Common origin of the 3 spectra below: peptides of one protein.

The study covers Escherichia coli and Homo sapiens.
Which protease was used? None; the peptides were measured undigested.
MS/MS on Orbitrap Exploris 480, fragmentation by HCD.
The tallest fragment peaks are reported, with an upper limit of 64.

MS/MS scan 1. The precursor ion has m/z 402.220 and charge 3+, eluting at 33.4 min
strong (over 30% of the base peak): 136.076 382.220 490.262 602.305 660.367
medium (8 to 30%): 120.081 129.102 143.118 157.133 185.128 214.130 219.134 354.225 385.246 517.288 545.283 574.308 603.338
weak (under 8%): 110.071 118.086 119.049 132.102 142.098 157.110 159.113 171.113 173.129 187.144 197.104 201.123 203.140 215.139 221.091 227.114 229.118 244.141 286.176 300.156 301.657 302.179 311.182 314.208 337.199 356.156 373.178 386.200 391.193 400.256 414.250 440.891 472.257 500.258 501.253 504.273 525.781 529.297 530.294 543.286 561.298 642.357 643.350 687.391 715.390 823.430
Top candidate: RGPAYGLSREV (prob. 99%)
Marked peaks:
136.076 → immonium Y
382.220 → b(4)
660.367 → y(6)
490.262 → y(4)
602.305 → b(6)
354.225 → a(4)
143.118 → internal GL-CO
517.288 → a(5)
545.283 → b(5)
214.130 → b(2)
574.308 → a(6)
201.123 → internal LS
823.430 → y(7)
642.357 → y(6)-H2O
171.113 → internal GL
173.129 → internal LS-CO
229.118 → y(2)-H2O
118.086 → y(1)
244.141 → internal SR
302.179 → y(5)(2+)
311.182 → b(3)
687.391 → a(7)
715.390 → b(7)
386.200 → y(3)-NH3
221.091 → internal YG
301.657 → b(6)(2+)
197.104 → b(2)-NH3

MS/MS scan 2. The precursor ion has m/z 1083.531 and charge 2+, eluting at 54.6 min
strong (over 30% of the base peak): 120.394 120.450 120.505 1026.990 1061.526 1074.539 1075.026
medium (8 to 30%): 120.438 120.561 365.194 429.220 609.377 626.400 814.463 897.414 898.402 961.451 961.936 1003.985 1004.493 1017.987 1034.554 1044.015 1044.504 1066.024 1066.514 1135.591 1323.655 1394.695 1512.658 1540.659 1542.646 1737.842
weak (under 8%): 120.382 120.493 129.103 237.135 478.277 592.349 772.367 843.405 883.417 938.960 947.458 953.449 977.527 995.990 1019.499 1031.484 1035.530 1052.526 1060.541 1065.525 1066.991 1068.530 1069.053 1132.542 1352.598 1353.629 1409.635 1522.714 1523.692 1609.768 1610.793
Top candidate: GTNRGASQAGMTGYGMPRQIL (prob. 99%)
Marked peaks:
1075.026 → p-NH3(2+)
1074.539 → p-H2O(2+)
1540.659 → b(16)
1004.493 → y(19)(2+)
626.400 → y(5)
897.414 → b(18)(2+)
1323.655 → y(12)
1737.842 → y(17)
429.220 → b(4)
1017.987 → b(20)(2+)
609.377 → y(5)-NH3
1394.695 → y(13)
1135.591 → y(10)
961.451 → b(19)(2+)
1034.554 → y(9)
814.463 → y(7)
1352.598 → b(14)
1609.768 → y(15)
1031.484 → b(11)
843.405 → b(9)
772.367 → b(8)
947.458 → y(18)(2+)
938.960 → y(18)-NH3(2+)
995.990 → y(19)-NH3(2+)
977.527 → y(8)
1409.635 → b(15)
883.417 → b(10)-NH3

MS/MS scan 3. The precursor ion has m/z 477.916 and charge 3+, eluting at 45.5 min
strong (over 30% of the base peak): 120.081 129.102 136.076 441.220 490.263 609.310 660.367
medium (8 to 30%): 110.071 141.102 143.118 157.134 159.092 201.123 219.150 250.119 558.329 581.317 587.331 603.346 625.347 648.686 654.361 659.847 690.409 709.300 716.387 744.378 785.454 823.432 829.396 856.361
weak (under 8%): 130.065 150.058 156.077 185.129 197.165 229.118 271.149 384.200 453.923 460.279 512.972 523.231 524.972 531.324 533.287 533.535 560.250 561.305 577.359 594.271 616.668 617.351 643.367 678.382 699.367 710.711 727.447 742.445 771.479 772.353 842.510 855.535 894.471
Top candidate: [Acetyl]-ANRGPAYGLSREV (prob. 99%)
Marked peaks:
136.076 → immonium Y
609.310 → b(6)
660.367 → y(6)
490.263 → y(4)
441.220 → b(4)
581.317 → a(6)
603.346 → y(5)
823.432 → y(7)
829.396 → b(8)
201.123 → internal LS
659.847 → y(12)(2+)
229.118 → y(2)-H2O
271.149 → internal NR
384.200 → b(3)
894.471 → y(8)

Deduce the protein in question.
Transgelin-2 (TAGLN2, P37802, Homo sapiens).

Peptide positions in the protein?
ANRGPAYGLSREV (2-14), RGPAYGLSREV (4-14), GTNRGASQAGMTGYGMPRQIL (179-199).

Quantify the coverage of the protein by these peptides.
The coverage comes to 34 of 199 residues, or 17%.